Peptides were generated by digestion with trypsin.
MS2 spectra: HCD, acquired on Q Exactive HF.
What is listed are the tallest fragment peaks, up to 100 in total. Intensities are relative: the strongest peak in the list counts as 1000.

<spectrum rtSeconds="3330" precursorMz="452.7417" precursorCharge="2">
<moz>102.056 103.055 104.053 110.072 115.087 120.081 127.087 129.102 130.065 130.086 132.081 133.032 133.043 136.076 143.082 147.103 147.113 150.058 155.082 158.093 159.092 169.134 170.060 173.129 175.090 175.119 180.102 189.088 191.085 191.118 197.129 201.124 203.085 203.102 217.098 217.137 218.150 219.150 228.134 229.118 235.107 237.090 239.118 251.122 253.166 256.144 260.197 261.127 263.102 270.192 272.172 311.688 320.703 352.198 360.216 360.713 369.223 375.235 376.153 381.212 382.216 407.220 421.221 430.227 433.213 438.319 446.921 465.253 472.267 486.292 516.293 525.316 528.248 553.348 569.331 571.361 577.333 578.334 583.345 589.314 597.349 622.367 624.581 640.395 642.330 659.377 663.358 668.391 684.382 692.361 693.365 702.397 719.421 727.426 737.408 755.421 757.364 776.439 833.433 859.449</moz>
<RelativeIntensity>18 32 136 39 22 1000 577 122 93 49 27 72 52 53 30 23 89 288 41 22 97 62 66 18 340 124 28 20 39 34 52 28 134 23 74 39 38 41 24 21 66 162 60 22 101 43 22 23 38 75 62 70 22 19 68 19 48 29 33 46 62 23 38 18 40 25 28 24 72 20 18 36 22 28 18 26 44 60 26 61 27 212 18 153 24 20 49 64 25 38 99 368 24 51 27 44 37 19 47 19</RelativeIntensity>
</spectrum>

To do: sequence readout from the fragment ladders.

For the precursor at m/z 452.7417 in charge state 2+, the neutral mass is 903.469 Da.

y ions, from the C-terminus, starting at water plus a proton (19.018):
y1 150.058: +131.040 = M
y2 237.090: +87.032 = S
y4 433.213: +196.123 = possibly P + V (order not shown)
y5 589.314: +156.101 = R
y6 702.397: +113.083 = L/I
y7 833.433: +131.036 = M
What remains between the final y ion and the whole peptide (MH+)? 71.04 = A

b ladder, read from the N-terminal end, beginning with a proton (1.007):
b2 203.085: +202.078 = possibly A + M, or D + S, or T + T (order not shown)
b4 472.267: +269.182 = possibly L/I + R (order not shown)
b5 569.331: +97.064 = P
b6 668.391: +99.060 = V
b7 755.421: +87.030 = S
Remainder from the last b ion to MH+ minus water: 131.04 = M

Calculated mass 903.467 Da; matched peptide AMLRPVSM. The mass differences alone cannot distinguish L from I.

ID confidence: firm, 99%
Ions assigned:
150.06: y1
237.09: y2
433.21: y4
589.31: y5
702.40: y6
833.43: y7
203.09: b2
472.27: b4
569.33: b5
668.39: b6
755.42: b7
684.38: y6-H2O
737.41: b7-H2O
175.09: a2
640.40: a6
727.43: a7
104.05: imm(M)